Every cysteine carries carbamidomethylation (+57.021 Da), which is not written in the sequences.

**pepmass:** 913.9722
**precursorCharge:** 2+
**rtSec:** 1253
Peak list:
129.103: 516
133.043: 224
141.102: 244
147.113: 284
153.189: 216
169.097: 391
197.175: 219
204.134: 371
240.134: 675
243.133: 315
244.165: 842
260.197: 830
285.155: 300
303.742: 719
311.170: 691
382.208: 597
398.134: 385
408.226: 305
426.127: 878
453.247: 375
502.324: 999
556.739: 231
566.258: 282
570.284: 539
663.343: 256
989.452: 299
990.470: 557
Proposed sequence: AAPAAAAAPAGPPKDPNDPK [highly likely]
Modifications: none
Molecular formula: C80H127N23O26
Mass error: -1.3 ppm
Matched intensity: 43%
Backbone bonds with an ion: 7 of 19
Species: Drosophila melanogaster
Neutral mass: 1825.930 Da
Order not fixed by the main ion series: A1-P3, A7-D15, P16-D18
Peaks accounted for: 244.165 y2, 311.170 b4, 240.134 b3, 382.208 b5, 990.470 y9-NH3, 570.284 y5, 129.103 y1-H2O, 453.247 b6, 285.155 internal-AAAA, 147.113 y1

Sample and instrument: Species of origin: Drosophila melanogaster. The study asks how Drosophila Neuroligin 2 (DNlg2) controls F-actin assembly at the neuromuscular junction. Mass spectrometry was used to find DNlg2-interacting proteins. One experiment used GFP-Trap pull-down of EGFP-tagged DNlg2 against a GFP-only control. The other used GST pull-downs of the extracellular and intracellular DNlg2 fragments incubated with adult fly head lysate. Experimental condition: extract: affinity pull-down. Digestion enzyme: trypsin. The mass spectrometer used was Q Exactive, with HCD as the fragmentation method.